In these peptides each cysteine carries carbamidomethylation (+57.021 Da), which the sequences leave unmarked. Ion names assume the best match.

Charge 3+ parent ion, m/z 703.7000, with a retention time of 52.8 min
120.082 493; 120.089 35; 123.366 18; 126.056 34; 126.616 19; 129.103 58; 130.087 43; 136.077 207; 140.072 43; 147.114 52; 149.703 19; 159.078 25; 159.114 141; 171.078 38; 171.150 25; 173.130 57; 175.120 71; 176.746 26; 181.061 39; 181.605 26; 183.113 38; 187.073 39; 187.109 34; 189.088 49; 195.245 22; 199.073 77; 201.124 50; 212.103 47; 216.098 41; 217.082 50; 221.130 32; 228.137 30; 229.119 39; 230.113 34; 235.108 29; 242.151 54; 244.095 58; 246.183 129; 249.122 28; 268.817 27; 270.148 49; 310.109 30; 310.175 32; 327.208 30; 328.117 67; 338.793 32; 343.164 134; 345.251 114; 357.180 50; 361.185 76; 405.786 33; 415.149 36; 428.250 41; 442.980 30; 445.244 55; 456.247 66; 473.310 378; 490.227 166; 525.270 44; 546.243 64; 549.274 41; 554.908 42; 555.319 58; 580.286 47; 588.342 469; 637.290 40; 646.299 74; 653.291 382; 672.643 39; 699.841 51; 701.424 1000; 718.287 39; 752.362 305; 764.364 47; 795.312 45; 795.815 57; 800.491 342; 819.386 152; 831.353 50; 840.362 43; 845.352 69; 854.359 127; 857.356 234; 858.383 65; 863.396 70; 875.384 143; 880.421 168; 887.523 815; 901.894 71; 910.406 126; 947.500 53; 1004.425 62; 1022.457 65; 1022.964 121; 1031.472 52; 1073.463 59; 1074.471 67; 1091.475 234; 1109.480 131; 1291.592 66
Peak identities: y1 = 147.11 | y2 = 246.18 | y3 = 345.25 | y3++ = 173.13 | y5 = 473.31 | y6 = 588.34 | y7 = 701.42 | y8 = 800.49 | y9 = 887.52 | b2 = 217.08 | b8 = 875.38 | b9 = 1022.46 | b10 = 1109.48 | y1-H2O = 129.10 | y1-NH3 = 130.09 | b2-H2O = 199.07 | b3-H2O = 328.12 | b4-H2O = 415.15 | b9-H2O = 1004.43 | b10-H2O = 1091.48 | b10-H2O++ = 546.24 | b12-H2O = 1291.59 | b12-H2O++ = 646.30 | a2 = 189.09 | int(GE-CO) = 159.08 | int(SV-CO) = 159.11 | int(SL-H2O) = 183.11 | int(GE) = 187.07 | int(SV) = 187.11 | int(SL) = 201.12 | int(SQ) = 216.10 | int(GAV) = 228.14 | int(LD) = 229.12 | int(FS) = 235.11 | int(DGA) = 244.10 | int(DGAV) = 343.16 | int(LDGA) = 357.18 | immonium F = 120.08
Proposed sequence: ESESQKGEFSLSVLDGAVVK, probability 0.99
Calculated mass: 2108.0637 Da; Bonds covered: 12 of 19; Protein match: Tyrosine-protein kinase FRK (FRK, P42685); Residues: 144-163; Order not shown by the fragments: E1-S2, E3-E8, G16-A17

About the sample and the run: Sample: Homo sapiens. The digestion used trypsin. Fragmentation type: HCD.